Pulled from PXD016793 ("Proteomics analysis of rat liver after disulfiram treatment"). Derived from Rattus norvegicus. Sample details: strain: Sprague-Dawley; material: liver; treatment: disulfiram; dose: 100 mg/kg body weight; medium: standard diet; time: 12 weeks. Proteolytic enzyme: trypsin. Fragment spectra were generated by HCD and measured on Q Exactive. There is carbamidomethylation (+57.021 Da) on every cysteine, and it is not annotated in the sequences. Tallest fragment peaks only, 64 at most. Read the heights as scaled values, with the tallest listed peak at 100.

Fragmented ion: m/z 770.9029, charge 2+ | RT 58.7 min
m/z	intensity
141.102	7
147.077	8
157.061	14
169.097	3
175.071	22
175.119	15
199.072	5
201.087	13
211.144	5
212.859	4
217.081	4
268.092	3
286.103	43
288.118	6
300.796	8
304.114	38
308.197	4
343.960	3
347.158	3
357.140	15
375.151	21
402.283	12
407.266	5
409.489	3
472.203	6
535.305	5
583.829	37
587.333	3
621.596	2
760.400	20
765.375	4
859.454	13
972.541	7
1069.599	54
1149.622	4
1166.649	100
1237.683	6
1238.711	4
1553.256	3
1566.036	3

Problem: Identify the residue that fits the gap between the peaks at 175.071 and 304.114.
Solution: Subtraction gives 129.043, which matches the residue mass of glutamate (E) (129.043).

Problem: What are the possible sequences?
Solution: SSEAPPLVNEDVKR (99%)

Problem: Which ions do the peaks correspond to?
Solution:
141.10 int(AP-CO)
147.08 a2
157.06 b2-H2O
169.10 int(AP)
175.07 b2
175.12 y1
199.07 int(SE-H2O)
201.09 int(EA)
211.14 int(PL)
217.08 int(SE)
286.10 b3-H2O
288.12 int(SEA)
304.11 b3
308.20 int(PPL)
347.16 a4
357.14 b4-H2O
375.15 b4
402.28 y3
407.27 int(PPLV)
472.20 b5
535.31 y9 2+
583.83 y10 2+
760.40 y6
859.45 y7
972.54 y8
1069.60 y9
1149.62 y10-NH3
1166.65 y10
1237.68 y11

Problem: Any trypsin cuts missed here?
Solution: Yes; the enzyme missed 1, after K13.

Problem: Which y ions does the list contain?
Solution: y1, y3, y6, y7, y8, y9, y10 and y11.

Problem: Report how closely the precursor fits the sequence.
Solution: Theoretical m/z = 770.9019, thus error = +1.3 ppm.